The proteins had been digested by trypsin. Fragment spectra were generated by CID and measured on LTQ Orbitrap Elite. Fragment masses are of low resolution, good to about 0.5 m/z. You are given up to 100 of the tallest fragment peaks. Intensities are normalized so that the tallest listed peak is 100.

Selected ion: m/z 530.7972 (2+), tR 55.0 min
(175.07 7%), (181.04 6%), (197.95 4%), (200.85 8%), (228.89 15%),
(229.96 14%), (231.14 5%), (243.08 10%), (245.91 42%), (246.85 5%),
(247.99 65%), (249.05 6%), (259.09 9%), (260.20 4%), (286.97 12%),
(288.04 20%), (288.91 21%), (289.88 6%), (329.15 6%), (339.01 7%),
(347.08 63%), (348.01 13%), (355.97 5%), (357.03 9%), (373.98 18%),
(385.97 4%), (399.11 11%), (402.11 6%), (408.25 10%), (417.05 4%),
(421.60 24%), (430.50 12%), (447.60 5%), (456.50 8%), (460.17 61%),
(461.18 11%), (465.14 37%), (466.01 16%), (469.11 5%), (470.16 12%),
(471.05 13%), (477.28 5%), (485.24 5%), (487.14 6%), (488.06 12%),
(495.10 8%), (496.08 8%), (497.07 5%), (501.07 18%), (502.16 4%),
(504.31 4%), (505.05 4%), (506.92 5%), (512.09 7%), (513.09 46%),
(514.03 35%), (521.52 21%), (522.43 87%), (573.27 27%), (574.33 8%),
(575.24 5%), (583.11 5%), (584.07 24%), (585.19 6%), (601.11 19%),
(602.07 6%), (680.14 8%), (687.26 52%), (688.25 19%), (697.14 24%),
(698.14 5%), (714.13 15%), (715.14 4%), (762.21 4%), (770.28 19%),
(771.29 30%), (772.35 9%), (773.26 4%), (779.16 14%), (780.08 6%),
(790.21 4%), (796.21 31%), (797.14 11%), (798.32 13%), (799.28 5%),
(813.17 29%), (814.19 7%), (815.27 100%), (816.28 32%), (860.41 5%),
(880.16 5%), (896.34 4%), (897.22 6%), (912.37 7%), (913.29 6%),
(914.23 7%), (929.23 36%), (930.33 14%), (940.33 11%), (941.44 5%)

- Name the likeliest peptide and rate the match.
  MNQNLLVTK (very high, 99%)

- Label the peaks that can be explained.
  247.99: y2, 347.08: y3, 460.17: y4, 573.27: y5, 687.26: y6, 815.27: y7, 408.25: y7++, 929.23: y8, 465.14: y8++, 245.91: b2, 373.98: b3, 488.06: b4, 601.11: b5, 714.13: b6, 813.17: b7, 914.23: b8, 329.15: y3-H2O, 798.32: y7-NH3, 912.37: y8-NH3, 228.89: b2-NH3, 355.97: b3-H2O, 357.03: b3-NH3, 471.05: b4-NH3, 583.11: b5-H2O, 584.07: b5-NH3, 697.14: b6-NH3, 796.21: b7-NH3, 896.34: b8-H2O, 897.22: b8-NH3, 521.52: p-H2O++, 522.43: p-NH3++, 461.18: y4 isotope, 574.33: y5 isotope, 585.19: b5-NH3 isotope, 602.07: b5 isotope, 688.25: y6 isotope, 698.14: b6-NH3 isotope, 715.14: b6 isotope, 797.14: b7-NH3 isotope, 799.28: y7-NH3 isotope, 814.19: b7 isotope, 816.28: y7 isotope, 930.33: y8 isotope

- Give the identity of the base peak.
  m/z 815.27 = y7; the last 7 residues (QNLLVTK), charge 1+.

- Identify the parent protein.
  Ribonucleoside-diphosphate reductase 1 subunit alpha (nrdA, P00452), residues 1 to 9.